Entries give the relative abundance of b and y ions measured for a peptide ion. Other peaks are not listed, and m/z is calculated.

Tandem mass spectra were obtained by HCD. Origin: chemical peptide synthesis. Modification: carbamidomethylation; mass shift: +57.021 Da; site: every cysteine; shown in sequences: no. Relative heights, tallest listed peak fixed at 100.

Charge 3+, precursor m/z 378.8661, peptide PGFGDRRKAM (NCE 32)
150.058 | 7 <y1>
155.081 | 5 <b2>
221.095 | 3 <y2>
302.150 | 1 <b3>
331.200 | 22 <y5^2+>
349.190 | 2 <y3>
388.713 | 1 <y6^2+>
417.224 | 4 <y7^2+>
457.751 | 1 <b8^2+>
474.198 | 1 <b5>
490.758 | 12 <y8^2+>
505.292 | 2 <y4>
519.269 | 100 <y9^2+>

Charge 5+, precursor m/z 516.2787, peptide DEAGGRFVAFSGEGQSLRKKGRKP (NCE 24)
116.071 | 13 <y1>
244.166 | 7 <y2>
245.077 | 100 <b2>
293.195 | 3 <y5^2+>
316.114 | 11 <b3>
373.135 | 1 <b4>
416.701 | 3 <b8^2+>
418.930 | 7 <y11^3+>
452.220 | 4 <b9^2+>
457.288 | 2 <y4>
461.944 | 3 <y12^3+>
480.951 | 20 <y13^3+>
509.962 | 53 <y14^3+>
525.754 | 3 <b10^2+>
535.351 | 7 <y9^2+>
558.985 | 39 <y15^3+>
582.664 | 32 <y16^3+>
599.381 | 6 <y10^2+>
627.891 | 28 <y11^2+>
692.413 | 10 <y12^2+>
720.923 | 36 <y13^2+>
733.326 | 3 <b7>
735.750 | 2 <y20^3+>
754.757 | 2 <y21^3+>
764.439 | 44 <y14^2+>
837.974 | 7 <y15^2+>
873.492 | 3 <y16^2+>
903.432 | 4 <b9>

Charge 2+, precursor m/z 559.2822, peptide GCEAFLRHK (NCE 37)
147.113 | 46 <y1>
218.059 | 86 <b2>
284.172 | 22 <y2>
347.102 | 35 <b3>
386.235 | 9 <y6^2+>
418.139 | 12 <b4>
440.273 | 29 <y3>
450.756 | 7 <y7^2+>
530.771 | 7 <y8^2+>
553.357 | 43 <y4>
700.425 | 76 <y5>
771.462 | 100 <y6>
834.393 | 26 <b7>
900.505 | 89 <y7>
971.452 | 5 <b8>

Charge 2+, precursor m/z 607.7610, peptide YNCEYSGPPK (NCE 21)
147.113 | 4 <y1>
244.166 | 6 <y2>
278.114 | 62 <b2>
341.218 | 20 <y3>
398.240 | 17 <y4>
438.144 | 16 <b3>
469.208 | 25 <y8^2+>
485.272 | 28 <y5>
526.229 | 26 <y9^2+>
567.187 | 11 <b4>
648.335 | 30 <y6>
730.250 | 6 <b5>
777.378 | 31 <y7>
817.282 | 3 <b6>
874.304 | 5 <b7>
937.408 | 100 <y8>
971.356 | 1 <b8>
1051.451 | 15 <y9>
1068.409 | 1 <b9>